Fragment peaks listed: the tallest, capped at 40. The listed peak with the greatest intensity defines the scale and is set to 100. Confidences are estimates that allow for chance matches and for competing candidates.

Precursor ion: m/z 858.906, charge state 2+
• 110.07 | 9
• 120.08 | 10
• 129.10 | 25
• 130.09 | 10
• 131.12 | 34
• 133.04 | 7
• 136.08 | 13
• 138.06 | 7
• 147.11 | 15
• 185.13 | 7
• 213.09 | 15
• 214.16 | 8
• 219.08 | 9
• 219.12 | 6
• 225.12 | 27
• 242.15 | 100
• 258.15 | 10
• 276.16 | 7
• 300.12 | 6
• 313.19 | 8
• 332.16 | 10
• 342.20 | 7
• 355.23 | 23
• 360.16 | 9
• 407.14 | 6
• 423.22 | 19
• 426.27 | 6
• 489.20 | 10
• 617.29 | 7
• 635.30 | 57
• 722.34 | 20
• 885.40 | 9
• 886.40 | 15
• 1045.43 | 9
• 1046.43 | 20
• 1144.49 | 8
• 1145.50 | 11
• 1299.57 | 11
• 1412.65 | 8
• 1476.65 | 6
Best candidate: IQLAM[Oxidation]VC[Carbamidomethyl]YSPDFEK
Confidence in the match: confident
Next best: n/a
Mods: oxidation on M5 and carbamidomethylation on C7
Chemical formula: C76H117N17O24S2
Matched intensity: 80%
From protein: Glutathione S-transferase Mu 2 (Gstm2, P15626)
Precursor neutral mass: 1715.797 Da
Order not fixed by the main ion series: I1-Q2, P10-D11
Peaks accounted for: 120.08 imm F; 129.10 y1-H2O; 130.09 y1-NH3; 133.04 imm C(cam); 136.08 imm Y; 147.11 y1; 185.13 internal LA; 213.09 internal PD; 214.16 a2; 219.08 internal AM[Oxidation]; 225.12 b2-NH3; 242.15 b2; 258.15 y2-H2O; 276.16 y2; 300.12 internal SPD; 313.19 internal QLA; 332.16 internal LAM[Oxidation]; 355.23 b3; 360.16 internal PDF; 407.14 internal M[Oxidation]VC[Carbamidomethyl]; 423.22 y3; 426.27 b4; 489.20 internal PDFE; 617.29 y5-H2O; 635.30 y5; 722.34 y6; 885.40 y7; 1045.43 y8; 1144.49 y9; 1145.50 y9 iso1

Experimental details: Sample: Mus musculus. Conditions of this sample: strain: C57BL/6J; material: isolated lung alveolar type 2 cells; genotype: wild type (WT/CreERT). Proteolysis was carried out with trypsin. The instrument was Q Exactive HF, and the fragmentation method was HCD.